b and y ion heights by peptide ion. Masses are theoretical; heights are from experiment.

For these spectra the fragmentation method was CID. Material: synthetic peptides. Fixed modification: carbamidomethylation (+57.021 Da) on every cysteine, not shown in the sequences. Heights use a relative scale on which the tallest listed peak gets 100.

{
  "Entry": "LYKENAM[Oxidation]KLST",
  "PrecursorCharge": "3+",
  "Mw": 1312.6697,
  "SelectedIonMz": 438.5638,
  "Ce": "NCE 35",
  "mz_values": [519.268, 600.800, 597.813, 277.155, 324.671, 648.335, 333.678, 554.297, 595.312, 405.250, 448.277, 497.755, 207.098, 298.160, 360.190, 390.700, 534.292, 780.392],
  "intensity_values": [100, 62, 14, 9, 9, 6, 5, 5, 5, 4, 3, 3, 2, 2, 2, 2, 1, 1],
  "ann": ["y9++", "y10++", "b10++", "b2", "b5++", "b5", "y6++", "b9++", "y5", "b3", "y4", "b8++", "y2", "y5++", "b6++", "y7++", "b4", "y7"]
}

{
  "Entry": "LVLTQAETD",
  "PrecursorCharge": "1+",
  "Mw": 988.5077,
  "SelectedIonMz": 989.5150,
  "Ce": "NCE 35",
  "mz_values": [856.477, 755.430, 626.387, 777.362, 664.278, 555.350, 563.231, 427.292, 326.244, 435.172],
  "intensity_values": [100, 66, 36, 30, 26, 18, 10, 4, 2, 1],
  "ann": ["b8", "b7", "b6", "y7", "y6", "b5", "y5", "b4", "b3", "y4"]
}

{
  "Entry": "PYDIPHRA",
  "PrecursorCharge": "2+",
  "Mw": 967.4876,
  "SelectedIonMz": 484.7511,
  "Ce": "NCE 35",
  "mz_values": [480.268, 376.150, 708.379, 440.227, 593.352, 261.123, 246.156, 871.442, 383.215, 436.225, 723.346, 586.287, 240.638, 297.180, 354.693, 362.177],
  "intensity_values": [100, 93, 60, 41, 33, 14, 8, 8, 7, 6, 5, 3, 2, 2, 2, 1],
  "ann": ["y4", "b3", "y6", "b7++", "y5", "b2", "y2", "y7", "y3", "y7++", "b6", "b5", "y4++", "y5++", "y6++", "b6++"]
}

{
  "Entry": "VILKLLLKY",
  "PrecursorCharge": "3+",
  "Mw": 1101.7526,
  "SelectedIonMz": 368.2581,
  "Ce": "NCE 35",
  "mz_values": [445.807, 502.349, 213.160, 423.260, 326.244, 649.428, 340.757, 389.265, 536.344],
  "intensity_values": [100, 15, 9, 3, 2, 2, 1, 1, 1],
  "ann": ["y7++", "y8++", "b2", "y3", "b3", "y5", "b6++", "y6++", "y4"]
}

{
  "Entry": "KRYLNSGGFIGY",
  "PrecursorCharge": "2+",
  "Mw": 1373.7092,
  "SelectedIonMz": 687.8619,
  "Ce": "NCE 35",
  "mz_values": [568.814, 597.325, 512.272, 1023.537, 675.394, 561.351, 352.187, 876.469, 819.447, 1136.621, 1246.621, 239.103, 762.426, 285.203, 438.738, 499.255, 1090.520, 448.267, 556.277, 613.298, 814.373, 1193.643],
  "intensity_values": [100, 47, 28, 28, 13, 12, 7, 7, 6, 6, 5, 4, 4, 3, 3, 3, 3, 2, 2, 2, 2, 2],
  "ann": ["b10++", "b11++", "b9++", "b9", "b5", "b4", "y3", "b8", "b7", "b10", "y11", "y2", "b6", "b2", "b8++", "y4", "y10", "b3", "y5", "y6", "y8", "b11"]
}

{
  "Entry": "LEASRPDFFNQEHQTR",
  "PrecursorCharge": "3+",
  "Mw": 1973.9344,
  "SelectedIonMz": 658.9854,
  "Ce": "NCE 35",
  "mz_values": [866.911, 541.284, 931.432, 603.786, 769.384, 670.327, 404.225, 831.393, 850.395, 1063.521, 798.385, 786.365, 912.428, 916.452, 243.134, 557.304, 271.146, 456.718, 530.252, 709.826, 900.919, 276.167, 717.836, 1177.564, 532.264, 589.285, 653.315, 1434.665, 787.877, 399.696, 458.730, 1206.565, 1305.622, 314.171, 327.682, 335.667, 1059.497, 1418.645],
  "intensity_values": [100, 35, 32, 29, 22, 18, 13, 12, 12, 12, 11, 10, 10, 10, 7, 7, 6, 6, 6, 6, 6, 5, 5, 5, 4, 4, 4, 4, 3, 2, 2, 2, 2, 1, 1, 1, 1, 1],
  "ann": ["y14++", "y4", "y15++", "y9++", "b7", "y5", "y3", "y13++", "b14++", "b9", "y6", "b13++", "y7", "b8", "b2", "b5", "y4++", "y7++", "y8++", "y11++", "b15++", "y2", "b12++", "b10", "b9++", "b10++", "b11++", "b12", "y12++", "y6++", "b8++", "y9", "b11", "b3", "b6++", "y5++", "y8", "y11"]
}

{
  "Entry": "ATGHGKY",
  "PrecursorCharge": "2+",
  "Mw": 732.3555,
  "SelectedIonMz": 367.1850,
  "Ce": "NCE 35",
  "mz_values": [281.143, 561.278, 331.666, 552.289, 182.081, 173.092, 252.632, 504.257, 212.601, 424.194, 662.326, 276.648, 310.176],
  "intensity_values": [100, 99, 94, 65, 55, 30, 26, 22, 12, 11, 9, 7, 6],
  "ann": ["y5++", "y5", "y6++", "b6", "y1", "b2", "y4++", "y4", "b5++", "b5", "y6", "b6++", "y2"]
}

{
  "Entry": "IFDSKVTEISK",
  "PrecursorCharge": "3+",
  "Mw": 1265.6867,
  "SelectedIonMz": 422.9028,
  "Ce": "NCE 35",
  "mz_values": [503.774, 577.319, 446.261, 261.160, 376.187, 234.145, 676.388, 338.697, 347.229, 402.745],
  "intensity_values": [100, 74, 24, 10, 6, 3, 2, 1, 1, 1],
  "ann": ["y9++", "y5", "y8++", "b2", "b3", "y2", "y6", "y6++", "y3", "y7++"]
}

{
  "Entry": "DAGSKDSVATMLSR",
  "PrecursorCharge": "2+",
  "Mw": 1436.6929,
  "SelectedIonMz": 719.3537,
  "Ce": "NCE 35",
  "mz_values": [661.279, 979.488, 864.461, 678.360, 626.322, 554.295, 607.323, 597.811, 574.247, 777.429, 1107.583, 506.276, 760.347, 331.125, 375.235, 459.220, 588.782, 632.298, 262.151, 831.384, 932.432, 1063.472, 1176.557, 244.093, 1251.636, 1194.615],
  "intensity_values": [100, 71, 46, 43, 33, 23, 20, 16, 15, 15, 13, 11, 10, 7, 6, 6, 5, 5, 4, 4, 4, 4, 4, 3, 2, 1],
  "ann": ["b7", "y9", "y8", "y6", "y12++", "y10++", "y5", "y11++", "b6", "y7", "y10", "y4", "b8", "b4", "y3", "b5", "b12++", "b13++", "y2", "b9", "b10", "b11", "b12", "b3", "y12", "y11"]
}

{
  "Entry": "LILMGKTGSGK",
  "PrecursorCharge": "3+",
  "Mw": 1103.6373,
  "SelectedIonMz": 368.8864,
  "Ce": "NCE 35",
  "mz_values": [439.742, 227.175, 496.284, 383.200, 317.680, 340.259, 634.352],
  "intensity_values": [100, 13, 7, 5, 2, 1, 1],
  "ann": ["y9++", "b2", "y10++", "y8++", "y7++", "b3", "y7"]
}

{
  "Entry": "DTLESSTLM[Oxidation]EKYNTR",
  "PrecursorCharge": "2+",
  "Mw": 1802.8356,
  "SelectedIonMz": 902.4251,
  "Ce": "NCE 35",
  "mz_values": [844.912, 553.273, 681.368, 673.324, 810.410, 737.846, 794.388, 957.446, 1345.642, 390.210, 1070.530, 1171.578, 1258.610, 629.808, 847.404, 546.241, 1474.684],
  "intensity_values": [100, 58, 50, 42, 42, 33, 33, 33, 33, 25, 25, 25, 25, 17, 17, 8, 8],
  "ann": ["y14++", "y4", "y5", "y11++", "y6", "y12++", "y13++", "y7", "y11", "y3", "y8", "y9", "y10", "y10++", "b8", "b5", "y12"]
}

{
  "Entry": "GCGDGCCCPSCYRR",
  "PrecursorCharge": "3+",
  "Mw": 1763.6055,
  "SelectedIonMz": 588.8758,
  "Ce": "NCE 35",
  "mz_values": [774.284, 688.260, 745.773, 579.734, 218.059, 419.703, 390.108, 659.749, 275.081, 499.718],
  "intensity_values": [100, 16, 11, 7, 6, 3, 2, 2, 1, 1],
  "ann": ["y12++", "y10++", "y11++", "y8++", "b2", "y6++", "b4", "y9++", "b3", "y7++"]
}